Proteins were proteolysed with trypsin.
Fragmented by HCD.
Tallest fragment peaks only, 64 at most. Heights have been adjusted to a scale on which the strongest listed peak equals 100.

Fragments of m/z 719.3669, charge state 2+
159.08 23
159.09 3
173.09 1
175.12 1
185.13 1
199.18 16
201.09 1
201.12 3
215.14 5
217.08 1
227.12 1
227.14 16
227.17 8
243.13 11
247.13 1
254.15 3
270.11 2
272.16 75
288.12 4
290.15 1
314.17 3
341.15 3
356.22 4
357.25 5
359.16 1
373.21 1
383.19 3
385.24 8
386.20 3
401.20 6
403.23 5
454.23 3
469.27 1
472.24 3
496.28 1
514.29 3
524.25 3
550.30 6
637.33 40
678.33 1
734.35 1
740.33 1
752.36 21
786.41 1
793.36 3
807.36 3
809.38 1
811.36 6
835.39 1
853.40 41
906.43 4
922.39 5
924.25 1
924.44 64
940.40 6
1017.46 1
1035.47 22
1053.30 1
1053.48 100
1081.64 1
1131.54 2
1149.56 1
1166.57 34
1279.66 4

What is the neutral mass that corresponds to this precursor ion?
A neutral mass of 1436.719 Da follows from (m/z − 1.00728) × 2.

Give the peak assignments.
y2 247.13; y3 403.23; y4 550.30; y5 637.33; y6 752.36; y7 853.40; y8 924.44; y9 1053.48; y10 1166.57; y11 1279.66; b2 159.08; b3 272.16; b4 385.24; b5 514.29; y3-NH3 386.20; y6-H2O 734.35; y7-H2O 835.39; y8-H2O 906.43; y9-H2O 1035.47; b3-H2O 254.15; b5-H2O 496.28; a4 357.25; internal-AT 173.09; internal-AL 185.13; internal-LI-CO 199.18; internal-EA 201.09; internal-IE-CO 215.14; internal-TD 217.08; internal-LI 227.17; internal-IE 243.13; internal-ATD-H2O 270.11; internal-ATD 288.12; internal-IEA 314.17; internal-LIE 356.22

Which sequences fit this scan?
SALIEATDSFRDL, very strong

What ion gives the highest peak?
That's y9 at m/z 1053.48, in other words the last 9 residues (EATDSFRDL), charge 1+.